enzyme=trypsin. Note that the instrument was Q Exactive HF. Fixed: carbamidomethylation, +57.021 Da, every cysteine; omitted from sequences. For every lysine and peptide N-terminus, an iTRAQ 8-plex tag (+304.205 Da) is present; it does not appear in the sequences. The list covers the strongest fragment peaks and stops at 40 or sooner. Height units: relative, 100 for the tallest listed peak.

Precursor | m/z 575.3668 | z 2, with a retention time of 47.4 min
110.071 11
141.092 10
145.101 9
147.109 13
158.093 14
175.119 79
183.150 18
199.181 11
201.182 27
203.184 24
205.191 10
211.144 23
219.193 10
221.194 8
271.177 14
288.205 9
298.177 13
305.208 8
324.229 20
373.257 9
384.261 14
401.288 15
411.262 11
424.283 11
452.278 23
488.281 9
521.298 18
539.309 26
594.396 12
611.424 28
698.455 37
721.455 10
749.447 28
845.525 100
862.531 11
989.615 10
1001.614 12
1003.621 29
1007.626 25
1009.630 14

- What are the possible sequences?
  FSPILIR
Certainty: confident, 98%

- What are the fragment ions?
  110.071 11 unknown
141.092 10 unknown
145.101 9 unknown
147.109 13 unknown
158.093 14 y1-NH3
175.119 79 y1
183.150 18 int PI-CO
199.181 11 unknown
201.182 27 unknown
203.184 24 unknown
205.191 10 unknown
211.144 23 int PI
219.193 10 unknown
221.194 8 unknown
271.177 14 y2-NH3
288.205 9 y2
298.177 13 int SPI
305.208 8 unknown
324.229 20 int PIL
373.257 9 unknown
384.261 14 y3-NH3
401.288 15 y3
411.262 11 int SPIL
424.283 11 a1
452.278 23 b1
488.281 9 unknown
521.298 18 b2-H2O
539.309 26 b2
594.396 12 y5-NH3
611.424 28 y5
698.455 37 y6
721.455 10 a4
749.447 28 b4
845.525 100 unknown
862.531 11 b5
989.615 10 unknown
1001.614 12 unknown
1003.621 29 unknown
1007.626 25 unknown
1009.630 14 unknown

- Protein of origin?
  Pep3/Vps18 beta-propeller domain-containing protein (A0A8C2SDN1), residues 598 to 604 (not unique: other genes encoding it, 1).

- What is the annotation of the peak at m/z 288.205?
  At m/z 288.205 the ion is y2, which denotes the last 2 residues (IR), charge 1+.

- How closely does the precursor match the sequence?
  Calc. m/z 575.3685, error -2.9 ppm.